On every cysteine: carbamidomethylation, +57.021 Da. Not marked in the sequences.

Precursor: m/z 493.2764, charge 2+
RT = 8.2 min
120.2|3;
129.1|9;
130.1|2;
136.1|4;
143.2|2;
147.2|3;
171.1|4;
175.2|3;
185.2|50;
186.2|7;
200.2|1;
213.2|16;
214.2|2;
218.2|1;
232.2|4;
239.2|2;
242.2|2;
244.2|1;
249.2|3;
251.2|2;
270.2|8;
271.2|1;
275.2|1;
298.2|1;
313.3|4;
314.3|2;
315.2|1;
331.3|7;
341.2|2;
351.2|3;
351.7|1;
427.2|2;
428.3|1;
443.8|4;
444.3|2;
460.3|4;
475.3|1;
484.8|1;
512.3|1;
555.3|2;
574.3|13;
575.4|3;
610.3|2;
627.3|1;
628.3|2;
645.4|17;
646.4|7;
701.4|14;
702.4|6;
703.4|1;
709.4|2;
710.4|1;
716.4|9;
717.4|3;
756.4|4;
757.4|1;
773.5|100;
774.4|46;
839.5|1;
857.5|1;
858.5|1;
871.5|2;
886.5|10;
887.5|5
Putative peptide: VLGAANEVGR
Confidence: 99%
PTMs: none | Formula: C41H72N14O14 | Share of listed intensity explained: 74% | Backbone bonds with an ion: 9 of 9 | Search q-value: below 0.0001 | Taxon: Nitrosopumilus maritimus | Observed mass: 984.538 Da | Order not shown by the fragments: none
Ion assignments:
175.2 → y1
185.2 → a2
213.2 → b2
232.2 → y2
242.2 → a3
270.2 → b3
331.3 → y3
443.8 → y9^2
460.3 → y4
574.3 → y5
575.4 → y5 isotope
645.4 → y6
646.4 → y6 isotope
716.4 → y7
717.4 → y7 isotope
756.4 → y8-NH3
757.4 → y8-NH3 isotope
773.5 → y8
774.4 → y8 isotope
886.5 → y9
887.5 → y9 isotope

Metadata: The sample material stems from Nitrosopumilus maritimus SCM1. Sample conditions: strain: SCM1; material: whole cells; medium: trace metal clean medium with 1 mM ammonia. Digest: trypsin. Instrument: Orbitrap Fusion. Fragment tolerance: 0.5 m/z.